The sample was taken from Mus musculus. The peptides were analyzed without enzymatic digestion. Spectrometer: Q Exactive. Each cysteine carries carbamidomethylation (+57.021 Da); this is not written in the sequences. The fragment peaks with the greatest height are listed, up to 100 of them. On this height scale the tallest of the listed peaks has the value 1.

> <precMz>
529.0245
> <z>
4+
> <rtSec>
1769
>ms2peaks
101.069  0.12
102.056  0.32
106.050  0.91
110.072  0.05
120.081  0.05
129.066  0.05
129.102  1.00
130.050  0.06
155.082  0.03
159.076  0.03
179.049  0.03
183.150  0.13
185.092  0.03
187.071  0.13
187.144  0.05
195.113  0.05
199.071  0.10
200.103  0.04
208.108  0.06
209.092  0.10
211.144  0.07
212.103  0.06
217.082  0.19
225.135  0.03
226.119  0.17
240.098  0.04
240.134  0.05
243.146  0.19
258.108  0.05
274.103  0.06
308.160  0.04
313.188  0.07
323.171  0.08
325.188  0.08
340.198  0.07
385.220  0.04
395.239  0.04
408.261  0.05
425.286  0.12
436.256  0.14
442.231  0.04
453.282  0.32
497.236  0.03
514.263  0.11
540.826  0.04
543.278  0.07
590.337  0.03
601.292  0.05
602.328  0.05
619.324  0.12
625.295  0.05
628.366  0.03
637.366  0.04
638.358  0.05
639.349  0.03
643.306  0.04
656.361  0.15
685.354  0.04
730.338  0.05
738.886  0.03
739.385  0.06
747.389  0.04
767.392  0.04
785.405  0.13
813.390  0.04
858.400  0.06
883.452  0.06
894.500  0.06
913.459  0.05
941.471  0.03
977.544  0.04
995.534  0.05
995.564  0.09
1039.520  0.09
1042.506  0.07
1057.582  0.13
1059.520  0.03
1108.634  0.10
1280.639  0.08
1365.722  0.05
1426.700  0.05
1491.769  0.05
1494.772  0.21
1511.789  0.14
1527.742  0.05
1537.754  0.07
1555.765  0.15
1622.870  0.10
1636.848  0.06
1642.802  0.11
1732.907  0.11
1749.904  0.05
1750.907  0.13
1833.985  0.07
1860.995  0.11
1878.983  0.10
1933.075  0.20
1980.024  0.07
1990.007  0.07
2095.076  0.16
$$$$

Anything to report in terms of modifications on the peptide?
No modifications to list.

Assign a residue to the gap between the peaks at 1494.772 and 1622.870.
Measured gap 128.098 versus residue mass 128.095: a match to lysine (K).

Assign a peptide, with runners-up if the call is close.
KNPLPSKETIEQEKQAGES
Est. probability: 99%

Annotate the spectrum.
101.07: imm. Q, 102.06: imm. E, 106.05: y1+, 217.08: y2-H2O+, 225.14: b2-H2O+, 226.12: b2-NH3+, 240.10: internal AGE-H2O, 243.15: b2+, 258.11: internal AGE, 274.10: y3-H2O+, 313.19: internal PSK, 323.17: b3-NH3+, 325.19: internal NPL, 340.20: b3+, 385.22: internal KQAG, 425.29: a4+, 436.26: b4-NH3+, 442.23: internal PSKE, 453.28: b4+, 514.26: internal QEKQ, 543.28: internal PSKET, 601.29: y6-H2O+, 637.37: b6+, 656.36: internal PSKETI, 730.34: y7-H2O+, 738.89: b13-H2O++, 739.39: b13-NH3++, 858.40: y8-H2O+, 894.50: b8+, 977.54: b9-H2O+, 995.56: b9+, 1108.63: b10+, 1365.72: b12+, 1494.77: b13+, 1622.87: b14+, 1642.80: y15-H2O+, 1732.91: b15-H2O+, 1750.91: b15+, 1861.00: b17-H2O+, 1878.98: b17+, 1990.01: b18-H2O+